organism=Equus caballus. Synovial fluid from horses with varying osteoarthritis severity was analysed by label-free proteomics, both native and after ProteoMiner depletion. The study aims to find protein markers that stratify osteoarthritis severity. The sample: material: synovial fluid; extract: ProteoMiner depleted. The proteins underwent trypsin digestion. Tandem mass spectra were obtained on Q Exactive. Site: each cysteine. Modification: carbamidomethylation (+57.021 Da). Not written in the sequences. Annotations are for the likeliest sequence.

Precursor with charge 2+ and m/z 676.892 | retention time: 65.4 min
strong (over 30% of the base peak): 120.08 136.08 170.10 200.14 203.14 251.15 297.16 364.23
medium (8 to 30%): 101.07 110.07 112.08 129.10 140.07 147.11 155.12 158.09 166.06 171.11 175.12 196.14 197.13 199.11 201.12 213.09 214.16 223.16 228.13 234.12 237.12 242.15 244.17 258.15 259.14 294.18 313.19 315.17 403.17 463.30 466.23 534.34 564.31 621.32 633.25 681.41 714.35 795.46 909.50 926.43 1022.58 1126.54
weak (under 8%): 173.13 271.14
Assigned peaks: 120.08 = imm. F, 251.15 = b2, 364.23 = b3, 203.14 = y2, 909.50 = b8, 110.07 = imm. H, 101.07 = imm. Q, 534.34 = b5, 681.41 = b6, 795.46 = b7, 1022.58 = b9, 223.16 = a2, 313.19 = y3-18, 463.30 = b4
Candidate: IHLVAFNNLQLA (0.99)
PTMs: none
Elemental formula: C63H101N17O16
Calculated monoisotopic mass: 1351.7612 Da
Bond coverage: 9 of 11
Taxon: Equus caballus
Neutral mass: 1351.769 Da
Cleavage: one end was not made by the enzyme
Order not fixed by the main ion series: I1-H2, L11-A12